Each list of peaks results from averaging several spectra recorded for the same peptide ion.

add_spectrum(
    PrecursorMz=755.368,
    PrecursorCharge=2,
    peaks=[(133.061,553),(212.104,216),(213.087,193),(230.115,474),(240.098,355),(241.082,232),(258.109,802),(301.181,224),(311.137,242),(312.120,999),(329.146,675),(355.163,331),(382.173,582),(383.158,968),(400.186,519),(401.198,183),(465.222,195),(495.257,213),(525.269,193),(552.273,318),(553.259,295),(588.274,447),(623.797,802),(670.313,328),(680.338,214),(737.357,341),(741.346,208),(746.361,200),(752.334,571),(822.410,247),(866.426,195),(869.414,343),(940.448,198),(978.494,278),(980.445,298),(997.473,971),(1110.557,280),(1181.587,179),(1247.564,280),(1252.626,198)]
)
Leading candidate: QEAALGAGAAHSEALN
Confidence in the match: 99%
Elemental formula: C62H100N20O24
Share of listed intensity explained: 82%
Source protein: Acetate kinase (ackA, P0A6A3)
Residues: 53-68
Organism: Escherichia coli
Residues the ladder does not order: Q1-E2, G8-A9, H11-L15
What each peak is: 133.06: y1, 230.12: a2, 240.10: b2-H2O, 241.08: b2-NH3, 258.11: b2, 311.14: b3-H2O, 312.12: b3-NH3, 329.15: b3, 382.17: b4-H2O, 383.16: b4-NH3, 400.19: b4, 401.20: internal-SEAL, 495.26: b5-H2O, 552.27: b6-H2O, 553.26: b6-NH3, 588.27: b13-H2O++, 623.80: b14-H2O++, 670.31: y6, 680.34: b8-H2O, 741.35: y7, 746.36: precursor-H2O++, 822.41: b10-H2O, 869.41: y9, 940.45: y10, 980.45: y11-NH3, 997.47: y11, 1110.56: y12, 1181.59: y13, 1247.56: b14-NH3, 1252.63: y14

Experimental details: Sampled organism(s): Escherichia coli. Fragmentation technique: HCD.